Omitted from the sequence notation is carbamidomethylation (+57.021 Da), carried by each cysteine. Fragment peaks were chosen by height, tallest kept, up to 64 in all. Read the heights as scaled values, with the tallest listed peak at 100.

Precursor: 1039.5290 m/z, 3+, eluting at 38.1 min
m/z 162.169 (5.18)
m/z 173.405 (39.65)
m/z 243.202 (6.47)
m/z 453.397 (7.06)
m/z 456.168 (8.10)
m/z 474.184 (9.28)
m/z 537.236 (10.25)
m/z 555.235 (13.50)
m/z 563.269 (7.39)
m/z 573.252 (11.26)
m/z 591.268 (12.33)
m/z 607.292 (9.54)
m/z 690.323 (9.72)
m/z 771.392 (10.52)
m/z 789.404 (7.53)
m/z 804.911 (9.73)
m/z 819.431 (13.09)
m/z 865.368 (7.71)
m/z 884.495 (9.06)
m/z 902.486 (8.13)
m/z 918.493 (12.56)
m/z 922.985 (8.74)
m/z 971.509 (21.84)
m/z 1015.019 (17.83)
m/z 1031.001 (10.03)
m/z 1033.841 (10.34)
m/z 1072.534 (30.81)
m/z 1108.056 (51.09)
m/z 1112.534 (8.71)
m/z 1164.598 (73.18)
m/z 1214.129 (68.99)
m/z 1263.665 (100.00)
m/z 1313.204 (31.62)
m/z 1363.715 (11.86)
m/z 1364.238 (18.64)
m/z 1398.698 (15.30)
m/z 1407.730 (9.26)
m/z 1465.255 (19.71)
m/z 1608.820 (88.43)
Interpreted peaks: y13 = 1398.698; y15 = 1608.820; y15^2 = 804.911; y17^2 = 922.985; y18^2 = 971.509; y19^2 = 1015.019; y20^2 = 1072.534; y21^2 = 1108.056; y22^2 = 1164.598; y23^2 = 1214.129; y24^2 = 1263.665; y25^2 = 1313.204; y26^2 = 1363.715; b6 = 591.268; b7 = 690.323; b8 = 789.404; b9 = 902.486; b5-H2O = 474.184; b6-H2O = 573.252; b8-H2O = 771.392; a6 = 563.269; precursor-NH3^3 = 1033.841
Assignment: STDSTVVVLADSPHVPLTNADSTYLTGLSR
Est. probability: 90%
PTMs: none | Calculated mass: 3115.5673 Da | Share of listed intensity explained: 75% | Cleavages seen: 12 of 29 | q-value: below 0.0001 | Protein match: Membrane transport protein mmpL8 (mmpL8, A0A0D8FY34) | Taxon: Ferrimicrobium acidiphilum | Residues the ladder does not order: S1-S4, H14-V15, P16-L17, T18-R30

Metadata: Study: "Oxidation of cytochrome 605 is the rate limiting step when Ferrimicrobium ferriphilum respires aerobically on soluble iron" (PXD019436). Organism of origin: Ferrimicrobium acidiphilum DSM 19497. Conditions of this sample: strain: DSM 19497; material: cells. Digest: trypsin. Instrument and fragmentation method: Orbitrap Fusion, HCD.